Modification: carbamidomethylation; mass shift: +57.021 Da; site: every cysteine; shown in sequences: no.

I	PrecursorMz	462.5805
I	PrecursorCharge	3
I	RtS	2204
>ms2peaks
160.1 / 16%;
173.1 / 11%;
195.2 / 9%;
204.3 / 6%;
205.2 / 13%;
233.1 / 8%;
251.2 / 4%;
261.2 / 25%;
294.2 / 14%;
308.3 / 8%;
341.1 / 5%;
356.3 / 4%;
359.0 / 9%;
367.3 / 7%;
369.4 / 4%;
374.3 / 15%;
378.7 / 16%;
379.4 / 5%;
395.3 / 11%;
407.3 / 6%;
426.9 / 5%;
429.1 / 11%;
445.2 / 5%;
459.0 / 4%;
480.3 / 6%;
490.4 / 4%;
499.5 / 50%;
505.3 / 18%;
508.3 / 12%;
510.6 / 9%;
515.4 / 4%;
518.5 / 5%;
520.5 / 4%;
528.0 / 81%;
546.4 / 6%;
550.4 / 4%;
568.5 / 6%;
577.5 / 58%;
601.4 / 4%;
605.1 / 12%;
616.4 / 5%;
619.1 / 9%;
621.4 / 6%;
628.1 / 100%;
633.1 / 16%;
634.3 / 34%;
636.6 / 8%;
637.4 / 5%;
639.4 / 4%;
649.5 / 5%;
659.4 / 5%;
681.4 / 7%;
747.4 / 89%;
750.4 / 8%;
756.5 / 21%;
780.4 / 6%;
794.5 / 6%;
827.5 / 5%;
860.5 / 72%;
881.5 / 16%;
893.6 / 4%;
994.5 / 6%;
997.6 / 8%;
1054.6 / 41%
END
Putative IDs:
- MTVGHILEMIGGK	very strong
Modified residues: none | Theoretical neutral mass: 1384.7207 Da | Precursor mass error: -0.7 ppm | Intensity explained: 69% | Bonds covered: 11 of 12 | Order taken from the database: G12-K13
Annotated peaks:
- 204.3: y2
- 261.2: y3
- 374.3: y4
- 505.3: y5
- 634.3: y6
- 747.4: y7
- 860.5: y8
- 997.6: y9
- 499.5: y9++
- 1054.6: y10
- 528.0: y10++
- 577.5: y11++
- 628.1: y12++
- 233.1: b2
- 195.2: b4++
- 639.4: b6
- 881.5: b8
- 356.3: y4-H2O
- 619.1: y12-H2O++
- 508.3: b5-H2O
- 621.4: b6-H2O
- 994.5: b9-H2O
- 205.2: a2

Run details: The study cultivates the Antarctic nanohaloarchaeon Candidatus Nanohaloarchaeum antarcticus and shows it depends on the haloarchaeal host Halorubrum lacusprofundi. Proteomics of an enrichment co-culture rich in the nanohaloarchaeon assessed its metabolic pathways and the very large SPEARE protein. Protein from one culture was separated by gel electrophoresis into molecular-weight slices, and each slice was analysed. Experimental condition: run type: fraction series; organism: Candidatus Nanohaloarchaeum antarcticus with Halorubrum lacusprofundi (enrichment co-culture); material: cells (whole cell protein extract); extract: SDS-PAGE gel slice, in-gel trypsin digest; fraction: gel slice 52-95 kDa. The protein sample was treated with trypsin for digestion. The spectra were recorded on Orbitrap Fusion Lumos. Fragment masses are of low resolution, good to about 0.5 m/z.